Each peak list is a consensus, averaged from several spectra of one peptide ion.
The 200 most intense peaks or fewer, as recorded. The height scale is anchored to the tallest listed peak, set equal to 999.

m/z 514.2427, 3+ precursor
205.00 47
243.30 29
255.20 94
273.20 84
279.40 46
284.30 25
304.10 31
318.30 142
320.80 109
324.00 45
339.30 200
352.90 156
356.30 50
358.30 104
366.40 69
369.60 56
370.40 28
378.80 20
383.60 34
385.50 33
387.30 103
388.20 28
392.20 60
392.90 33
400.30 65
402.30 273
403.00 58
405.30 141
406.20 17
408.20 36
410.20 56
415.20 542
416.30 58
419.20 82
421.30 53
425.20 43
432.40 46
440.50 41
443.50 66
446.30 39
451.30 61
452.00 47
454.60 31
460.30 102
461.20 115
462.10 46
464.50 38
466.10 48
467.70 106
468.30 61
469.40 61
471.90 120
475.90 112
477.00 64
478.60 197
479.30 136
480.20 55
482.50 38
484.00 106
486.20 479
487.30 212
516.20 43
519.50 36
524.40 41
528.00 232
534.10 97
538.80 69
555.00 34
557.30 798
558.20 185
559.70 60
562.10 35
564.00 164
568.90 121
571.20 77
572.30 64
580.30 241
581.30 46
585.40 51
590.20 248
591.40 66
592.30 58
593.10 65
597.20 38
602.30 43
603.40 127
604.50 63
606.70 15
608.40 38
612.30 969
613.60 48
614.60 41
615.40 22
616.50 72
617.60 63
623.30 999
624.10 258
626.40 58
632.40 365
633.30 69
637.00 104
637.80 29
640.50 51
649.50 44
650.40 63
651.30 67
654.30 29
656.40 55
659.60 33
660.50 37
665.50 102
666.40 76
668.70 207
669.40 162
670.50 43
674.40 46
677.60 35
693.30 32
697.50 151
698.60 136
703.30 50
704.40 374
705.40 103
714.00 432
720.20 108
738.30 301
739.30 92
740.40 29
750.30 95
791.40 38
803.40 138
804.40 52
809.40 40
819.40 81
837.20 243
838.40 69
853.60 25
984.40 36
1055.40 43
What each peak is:
612.30	y13(2+)
557.30	y7
415.20	y5
486.20	y6
704.40	y8
738.30	b7
402.30	y9(2+)
837.20	b8
487.30	y6 iso1
558.20	y7 iso1
564.00	b11(2+)
352.90	y8(2+)
697.50	y15(2+)
318.30	b3
405.30	b4
803.40	y9
568.90	y12(2+)
475.90	y10(2+)
720.20	b7-H2O
358.30	y4
705.40	y8 iso1
534.10	b5
739.30	b7 iso1
419.20	b8(2+)
819.40	b8-H2O
416.30	y5 iso1
804.40	y9 iso1
205.00	b2
1055.40	b10
984.40	b9
406.20	b4 iso1
Leading candidate: FGISEGM[Oxidation]VM[Oxidation]AAGPGGK [very high, 99%]
PTMs: oxidation on M7 and oxidation on M9 | Formula: C65H105N17O22S2 | Calculated monoisotopic mass: 1539.7062 Da | Backbone bonds with an ion: 12 of 15 | From protein: Methionine--tRNA ligase (metG, P00959) | Order not fixed by the main ion series: P13-K16

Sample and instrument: Sample origin: Escherichia coli. Acquired with CID fragmentation. Fragment m/z values are accurate only to about 0.5.